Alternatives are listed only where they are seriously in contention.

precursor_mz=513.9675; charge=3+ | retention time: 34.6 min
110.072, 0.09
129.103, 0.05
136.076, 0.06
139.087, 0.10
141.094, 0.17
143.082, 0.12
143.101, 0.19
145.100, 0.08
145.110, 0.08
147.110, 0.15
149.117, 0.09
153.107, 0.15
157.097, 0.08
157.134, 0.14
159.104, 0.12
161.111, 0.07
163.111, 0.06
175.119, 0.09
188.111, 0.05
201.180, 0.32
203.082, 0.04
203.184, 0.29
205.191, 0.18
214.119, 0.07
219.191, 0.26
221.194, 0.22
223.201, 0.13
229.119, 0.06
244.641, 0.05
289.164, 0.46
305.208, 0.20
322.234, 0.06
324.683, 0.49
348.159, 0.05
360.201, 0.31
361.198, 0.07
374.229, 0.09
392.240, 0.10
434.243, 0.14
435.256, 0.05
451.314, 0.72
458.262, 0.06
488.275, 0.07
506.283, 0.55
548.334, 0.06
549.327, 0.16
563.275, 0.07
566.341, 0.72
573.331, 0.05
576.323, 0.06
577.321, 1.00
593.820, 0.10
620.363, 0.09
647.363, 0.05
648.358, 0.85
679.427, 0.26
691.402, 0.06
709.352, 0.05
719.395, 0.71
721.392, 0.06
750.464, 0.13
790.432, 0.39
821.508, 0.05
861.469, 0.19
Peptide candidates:
1. [iTRAQ8plex]-SNAAAAALDK[iTRAQ8plex] [99%]
Mods: an iTRAQ 8-plex tag on the N-terminus and an iTRAQ 8-plex tag on K10
Calculated mass: 1538.8878 Da
Bonds covered: 9 of 9
Interpreted peaks:
* 577.321 = b3
* 648.358 = b4
* 451.314 = y1
* 566.341 = y2
* 719.395 = b5
* 506.283 = b2
* 790.432 = b6
* 679.427 = y3
* 861.469 = b7
* 549.327 = a3
* 750.464 = y4
* 143.082 = int(AA)
* 392.240 = b1
* 620.363 = a4
* 214.119 = int(AAA)
* 488.275 = b2-H2O
* 548.334 = y2-H2O
* 691.402 = a5
* 229.119 = int(LD)
* 821.508 = y5

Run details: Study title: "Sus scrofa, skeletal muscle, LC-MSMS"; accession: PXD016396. Taxonomy: Sus scrofa domesticus. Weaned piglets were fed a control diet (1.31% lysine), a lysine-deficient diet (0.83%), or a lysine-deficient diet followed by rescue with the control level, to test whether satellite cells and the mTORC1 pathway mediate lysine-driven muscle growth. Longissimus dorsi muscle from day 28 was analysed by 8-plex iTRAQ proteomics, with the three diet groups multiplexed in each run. Sample conditions: run type: fraction series; strain: Duroc x Landrace x Large White crossbred; material: longissimus dorsi skeletal muscle; multiplexed diets: control (1.31% lysine), lysine deficiency (0.83% lysine), lysine rescue, pooled reference; fraction: 10. Proteins were subjected to digestion with trypsin. Acquisition: HCD on Orbitrap Fusion.